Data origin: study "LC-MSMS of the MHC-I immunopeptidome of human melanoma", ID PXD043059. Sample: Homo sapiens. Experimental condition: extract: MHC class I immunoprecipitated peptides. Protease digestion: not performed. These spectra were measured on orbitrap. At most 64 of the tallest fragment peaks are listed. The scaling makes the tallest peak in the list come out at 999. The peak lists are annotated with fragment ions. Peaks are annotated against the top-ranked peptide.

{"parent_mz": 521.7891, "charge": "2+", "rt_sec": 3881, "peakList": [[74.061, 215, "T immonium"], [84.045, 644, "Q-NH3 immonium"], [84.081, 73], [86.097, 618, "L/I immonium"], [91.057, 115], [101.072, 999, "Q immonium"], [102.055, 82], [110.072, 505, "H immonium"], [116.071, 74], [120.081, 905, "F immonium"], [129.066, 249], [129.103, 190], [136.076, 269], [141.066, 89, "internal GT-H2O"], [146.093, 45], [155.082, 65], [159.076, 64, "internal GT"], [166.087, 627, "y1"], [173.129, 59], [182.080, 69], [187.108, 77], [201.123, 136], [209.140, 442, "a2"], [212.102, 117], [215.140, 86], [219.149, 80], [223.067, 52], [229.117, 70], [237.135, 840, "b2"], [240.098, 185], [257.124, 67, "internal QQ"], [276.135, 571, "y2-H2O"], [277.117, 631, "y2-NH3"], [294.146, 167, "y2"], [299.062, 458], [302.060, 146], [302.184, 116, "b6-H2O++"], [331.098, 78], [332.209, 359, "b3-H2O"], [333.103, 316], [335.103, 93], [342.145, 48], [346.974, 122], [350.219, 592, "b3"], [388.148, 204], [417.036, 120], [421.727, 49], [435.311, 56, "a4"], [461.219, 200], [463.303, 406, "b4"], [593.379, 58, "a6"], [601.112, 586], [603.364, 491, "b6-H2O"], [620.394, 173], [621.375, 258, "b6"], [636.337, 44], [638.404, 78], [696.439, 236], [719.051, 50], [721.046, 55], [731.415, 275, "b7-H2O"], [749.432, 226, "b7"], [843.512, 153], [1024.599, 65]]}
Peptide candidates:
#1 HVILGTQQF, probability 99%
Modified residues: none; Cleavages seen: 6 of 8; Organism: Homo sapiens; Order not shown by the fragments: H1-V2, G5-T6